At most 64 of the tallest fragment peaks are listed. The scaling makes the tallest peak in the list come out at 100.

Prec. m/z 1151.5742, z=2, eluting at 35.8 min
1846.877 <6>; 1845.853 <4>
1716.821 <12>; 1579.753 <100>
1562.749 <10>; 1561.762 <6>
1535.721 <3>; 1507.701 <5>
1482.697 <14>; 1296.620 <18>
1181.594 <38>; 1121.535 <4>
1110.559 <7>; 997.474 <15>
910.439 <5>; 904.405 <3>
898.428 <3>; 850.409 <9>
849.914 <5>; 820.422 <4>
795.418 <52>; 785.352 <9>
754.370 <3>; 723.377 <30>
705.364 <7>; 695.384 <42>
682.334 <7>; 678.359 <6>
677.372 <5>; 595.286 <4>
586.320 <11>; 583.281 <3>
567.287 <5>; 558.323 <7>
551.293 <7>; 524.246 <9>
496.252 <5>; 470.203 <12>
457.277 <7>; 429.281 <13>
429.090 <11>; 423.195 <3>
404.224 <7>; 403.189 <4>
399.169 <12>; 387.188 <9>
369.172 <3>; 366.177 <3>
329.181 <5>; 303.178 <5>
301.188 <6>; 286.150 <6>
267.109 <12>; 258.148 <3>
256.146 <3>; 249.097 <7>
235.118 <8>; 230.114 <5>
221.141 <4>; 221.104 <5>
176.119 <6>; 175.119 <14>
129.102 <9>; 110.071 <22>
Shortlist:
#1 KATGVEHPWDAISDLMFTQR | 90%
Modified residues: none | Chemical formula: C102H156N28O31S | Theoretical neutral mass: 2301.1212 Da | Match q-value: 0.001 | Neutral mass: 2301.134 Da | Order taken from the database: K1-T3, G4-V5
Explained peaks:
- H immonium, 110.071
- y(1), 175.119
- int(TQ), 230.114
- int(HP), 235.118
- int(EH-H2O), 249.097
- int(EH), 267.109
- y(2)-NH3, 286.150
- b(3), 301.188
- y(2), 303.178
- int(ATGV), 329.181
- int(VEH), 366.177
- int(TGVE), 387.188
- int(PWD), 399.169
- y(3), 404.224
- int(GVEH), 423.195
- a(5), 429.281
- b(5), 457.277
- int(PWDA), 470.203
- y(4), 551.293
- a(6), 558.323
- b(6), 586.320
- y(5), 682.334
- a(7), 695.384
- b(7)-H2O, 705.364
- b(7), 723.377
- b(14)^2, 754.370
- y(6), 795.418
- b(8), 820.422
- y(14)-H2O^2, 849.914
- y(14)-H2O^2 isotope, 850.409
- y(7), 910.439
- y(8), 997.474
- y(9), 1110.559
- b(10), 1121.535
- y(10), 1181.594
- y(11), 1296.620
- y(12), 1482.697
- b(14), 1507.701
- y(13)-H2O, 1561.762
- y(13), 1579.753
- y(14), 1716.821
- y(15), 1845.853

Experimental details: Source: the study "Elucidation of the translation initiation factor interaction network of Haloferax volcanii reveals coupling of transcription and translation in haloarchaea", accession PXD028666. Species of origin: Haloferax volcanii. Sample conditions: material: cytoplasmic extract, nickel affinity eluate; extract: His6-tag co-affinity isolation, tryptic digest. Digestion protease: trypsin. The mass spectrometer used was LTQ Orbitrap Velos, with HCD as the fragmentation method.